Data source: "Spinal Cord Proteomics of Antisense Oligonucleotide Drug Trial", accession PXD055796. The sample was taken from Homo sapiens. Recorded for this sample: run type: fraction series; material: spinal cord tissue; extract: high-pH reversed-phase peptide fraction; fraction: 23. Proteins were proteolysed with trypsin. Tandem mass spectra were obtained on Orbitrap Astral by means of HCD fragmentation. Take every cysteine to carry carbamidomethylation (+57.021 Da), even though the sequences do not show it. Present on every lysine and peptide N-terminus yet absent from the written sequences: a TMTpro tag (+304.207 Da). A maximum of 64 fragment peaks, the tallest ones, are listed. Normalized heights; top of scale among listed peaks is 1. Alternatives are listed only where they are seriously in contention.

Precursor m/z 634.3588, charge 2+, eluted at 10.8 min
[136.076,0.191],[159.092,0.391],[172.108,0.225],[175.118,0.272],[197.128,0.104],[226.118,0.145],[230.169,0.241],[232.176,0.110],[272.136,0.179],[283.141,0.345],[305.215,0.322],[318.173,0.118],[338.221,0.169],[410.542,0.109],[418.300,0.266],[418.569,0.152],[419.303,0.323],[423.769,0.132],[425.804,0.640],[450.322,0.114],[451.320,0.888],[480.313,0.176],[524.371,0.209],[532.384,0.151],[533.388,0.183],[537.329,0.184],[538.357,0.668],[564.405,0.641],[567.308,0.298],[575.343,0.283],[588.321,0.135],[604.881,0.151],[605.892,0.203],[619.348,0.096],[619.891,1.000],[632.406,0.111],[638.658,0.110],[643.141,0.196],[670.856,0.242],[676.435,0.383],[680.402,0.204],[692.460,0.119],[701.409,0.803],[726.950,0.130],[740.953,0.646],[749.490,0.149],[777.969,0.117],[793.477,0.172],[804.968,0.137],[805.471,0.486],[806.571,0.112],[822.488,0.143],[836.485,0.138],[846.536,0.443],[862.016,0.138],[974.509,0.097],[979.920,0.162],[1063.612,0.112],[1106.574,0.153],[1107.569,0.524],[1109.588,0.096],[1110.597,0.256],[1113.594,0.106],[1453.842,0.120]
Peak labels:
175.118	y(1) +R
588.321	y(4) +IWN
701.409	y(5) +L
567.308	b(2) +FD
793.477	b(4) +LI
272.136	y(2)-NH3
159.092	W immonium
305.215	tag ion
Top candidate: FDLIWNR (0.90)
Molecular formula: C54[13C]7H91N13[15N]2O14
Source protein: ATP synthase mitochondrial F1 complex assembly factor 1 (ATPAF1, Q5TC12)
Species: Homo sapiens